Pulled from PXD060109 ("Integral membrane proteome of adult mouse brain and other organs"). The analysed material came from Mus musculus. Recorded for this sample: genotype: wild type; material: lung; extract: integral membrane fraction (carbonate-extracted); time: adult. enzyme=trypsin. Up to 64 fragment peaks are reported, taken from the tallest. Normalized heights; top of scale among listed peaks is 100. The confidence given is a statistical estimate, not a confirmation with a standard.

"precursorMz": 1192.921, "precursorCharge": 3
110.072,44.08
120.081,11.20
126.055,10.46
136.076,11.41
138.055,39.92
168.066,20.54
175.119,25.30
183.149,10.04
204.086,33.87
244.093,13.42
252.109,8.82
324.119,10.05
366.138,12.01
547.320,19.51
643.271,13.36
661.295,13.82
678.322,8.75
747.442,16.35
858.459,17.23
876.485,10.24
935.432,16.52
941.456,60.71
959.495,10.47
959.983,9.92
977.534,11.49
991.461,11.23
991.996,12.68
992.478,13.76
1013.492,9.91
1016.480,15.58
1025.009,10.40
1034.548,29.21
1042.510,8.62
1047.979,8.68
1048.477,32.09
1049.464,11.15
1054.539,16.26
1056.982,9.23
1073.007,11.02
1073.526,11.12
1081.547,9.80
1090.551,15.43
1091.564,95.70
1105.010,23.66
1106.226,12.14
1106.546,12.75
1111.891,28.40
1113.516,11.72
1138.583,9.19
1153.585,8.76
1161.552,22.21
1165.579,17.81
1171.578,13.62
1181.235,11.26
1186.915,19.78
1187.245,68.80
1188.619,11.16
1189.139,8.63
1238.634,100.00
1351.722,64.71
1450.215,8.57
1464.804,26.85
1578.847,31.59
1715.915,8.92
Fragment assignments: y1 +R (175.119); y5 (547.320); y7 +TV (747.442); y8 +E (876.485); y9 +T (977.534); y10 +G (1034.548); y11 +G (1091.564); y12 +F (1238.634); y13 +L (1351.722); y14 +L (1464.804); y15 +N (1578.847); y16 +H (1715.915); y16(2+) (858.459); y18(2+) +TT (959.495); y19(2+) +M (1025.009); y20(2+) +L (1081.547); y22(2+) +TL (1188.619); y26(2+) (1450.215); y30(3+) (1111.891); b2 +QD (244.093); b6 (678.322); b18(2+) (1056.982); b19(2+) +L (1113.516); b3-17 (324.119); b6-17 (661.295); b11-17(2+) (643.271); b17-17(2+) (991.461); b18-18(2+) (1047.979); b18-17(2+) (1048.477); b19-17(2+) (1105.010); b20-17(2+) (1161.552); p-18(3+) (1186.915); p-17(3+) (1187.245); int HN (252.109); imm(H) (110.072); imm(F) (120.081)
Peptide call: QDPLSHFNM[Oxidation]DTLLMTTHNLLFGGTETVGTTLR
Estimated confidence: high, 85%
Close rivals: QDPLSHFNMDTLLM[Oxidation]TTHNLLFGGTETVGTTLR (very low, 15%)
Formula: C155H246N42O51S2
Calculated mass: 3575.7389 Da
Backbone bonds with an ion: 18 of 31
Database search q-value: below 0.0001
Protein match: Cytochrome P450 2F2 (Cyp2f2, P33267)
Location: 277-308
Species: Mus musculus
Observed mass: 3575.741 Da
Order taken from the database: Q1-D2, P3-H6, F7-D10, T11-L12, T26-V27, G28-L31